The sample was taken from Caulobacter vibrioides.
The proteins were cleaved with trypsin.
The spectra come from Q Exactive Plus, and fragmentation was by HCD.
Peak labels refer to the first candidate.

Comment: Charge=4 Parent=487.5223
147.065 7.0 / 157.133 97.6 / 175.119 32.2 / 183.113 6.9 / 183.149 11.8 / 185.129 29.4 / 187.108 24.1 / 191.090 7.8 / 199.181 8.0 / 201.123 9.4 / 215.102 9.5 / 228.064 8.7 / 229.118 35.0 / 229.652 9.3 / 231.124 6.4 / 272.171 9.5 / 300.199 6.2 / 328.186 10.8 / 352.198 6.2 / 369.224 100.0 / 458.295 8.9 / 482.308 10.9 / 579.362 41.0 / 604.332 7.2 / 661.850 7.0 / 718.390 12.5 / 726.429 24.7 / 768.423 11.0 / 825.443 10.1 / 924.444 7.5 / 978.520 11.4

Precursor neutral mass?
With 1.00728 as the proton mass, (m/z − 1.00728) × 4 = 1946.060 Da.

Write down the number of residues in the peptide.
Residues: 17.

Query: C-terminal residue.
R (arginine).

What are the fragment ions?
ion	m/z
a2	157.133
y1	175.119
b2	185.129
int(DV-CO)	187.108
int(LD-CO)	201.123
int(DV)	215.102
int(LD)	229.118
y2	272.171
int(LDV)	328.186
y3-NH3	352.198
y3	369.224
y4	482.308
y5	579.362
y10++	604.332
y11++	661.850
y12++	718.390
y6	726.429
y14++	825.443
y8	978.520

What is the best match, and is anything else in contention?
ALLDVLDTKHDFPLPPR (very high)

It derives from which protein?
Trigger factor (tig, B8GX17), residues 295 to 311.

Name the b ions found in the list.
b2.

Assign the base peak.
That peak, m/z 369.224, is y3: the last 3 residues (PPR), charge 1+.